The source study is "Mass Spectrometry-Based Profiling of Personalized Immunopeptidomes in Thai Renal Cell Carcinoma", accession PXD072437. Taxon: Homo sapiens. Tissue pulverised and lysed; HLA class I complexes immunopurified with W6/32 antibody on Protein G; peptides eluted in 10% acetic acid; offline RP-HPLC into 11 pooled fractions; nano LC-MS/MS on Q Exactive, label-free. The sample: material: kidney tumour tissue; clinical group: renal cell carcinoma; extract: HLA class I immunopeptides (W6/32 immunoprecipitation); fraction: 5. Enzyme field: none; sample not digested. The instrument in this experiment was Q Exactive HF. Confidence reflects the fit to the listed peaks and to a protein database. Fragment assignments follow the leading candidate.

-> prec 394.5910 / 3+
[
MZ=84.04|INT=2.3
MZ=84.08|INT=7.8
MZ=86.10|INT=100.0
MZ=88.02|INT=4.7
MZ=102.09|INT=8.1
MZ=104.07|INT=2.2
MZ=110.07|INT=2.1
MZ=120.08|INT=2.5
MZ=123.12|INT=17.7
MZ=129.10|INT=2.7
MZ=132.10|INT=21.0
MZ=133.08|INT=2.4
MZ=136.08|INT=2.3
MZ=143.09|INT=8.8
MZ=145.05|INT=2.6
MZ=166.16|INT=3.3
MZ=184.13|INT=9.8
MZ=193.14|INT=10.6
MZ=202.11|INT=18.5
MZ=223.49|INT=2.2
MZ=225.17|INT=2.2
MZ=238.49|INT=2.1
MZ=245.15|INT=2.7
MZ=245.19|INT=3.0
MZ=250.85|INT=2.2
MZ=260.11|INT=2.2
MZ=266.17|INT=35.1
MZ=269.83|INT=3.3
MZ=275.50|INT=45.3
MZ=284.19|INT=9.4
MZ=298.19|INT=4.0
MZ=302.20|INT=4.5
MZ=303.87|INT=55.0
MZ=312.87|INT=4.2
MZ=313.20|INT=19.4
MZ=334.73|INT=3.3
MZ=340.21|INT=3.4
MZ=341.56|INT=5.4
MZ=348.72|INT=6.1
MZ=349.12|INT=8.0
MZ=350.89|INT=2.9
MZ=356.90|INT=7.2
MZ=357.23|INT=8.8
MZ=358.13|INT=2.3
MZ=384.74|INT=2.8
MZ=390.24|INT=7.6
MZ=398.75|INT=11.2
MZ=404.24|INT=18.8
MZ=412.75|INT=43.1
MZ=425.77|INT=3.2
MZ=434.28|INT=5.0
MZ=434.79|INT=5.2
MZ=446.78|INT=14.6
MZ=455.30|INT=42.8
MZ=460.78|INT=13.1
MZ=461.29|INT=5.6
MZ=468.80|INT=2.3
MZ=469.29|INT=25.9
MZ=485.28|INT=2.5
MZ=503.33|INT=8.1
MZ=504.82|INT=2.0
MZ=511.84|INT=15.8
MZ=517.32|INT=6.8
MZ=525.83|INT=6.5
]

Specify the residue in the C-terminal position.
Leucine or isoleucine (L/I)

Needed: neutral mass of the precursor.
M = (m/z − 1.00728) × 3 = 1180.751 Da.

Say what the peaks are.
84.04 imm Q-NH3; 86.10 imm L/I; 132.10 y1; 245.19 y2; 340.21 b5-NH3^2+; 348.72 b5^2+; 404.24 b6-NH3^2+; 412.75 b6^2+; 460.78 b7-NH3^2+; 469.29 b7^2+; 517.32 b8-NH3^2+; 525.83 b8^2+

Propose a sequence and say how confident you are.
RRRLNQLLL - high, 95%

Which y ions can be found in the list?
y1 and y2.

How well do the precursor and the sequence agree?
That is an error of -0.4 ppm, since the calculated m/z is 394.5912.

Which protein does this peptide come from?
Anaphase-promoting complex subunit 5 (ANAPC5, Q9UJX4), residues 57 to 65.

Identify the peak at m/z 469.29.
The ion b7^2+ gives the peak at m/z 469.29; it corresponds to the first 7 residues (RRRLNQL), charge 2+.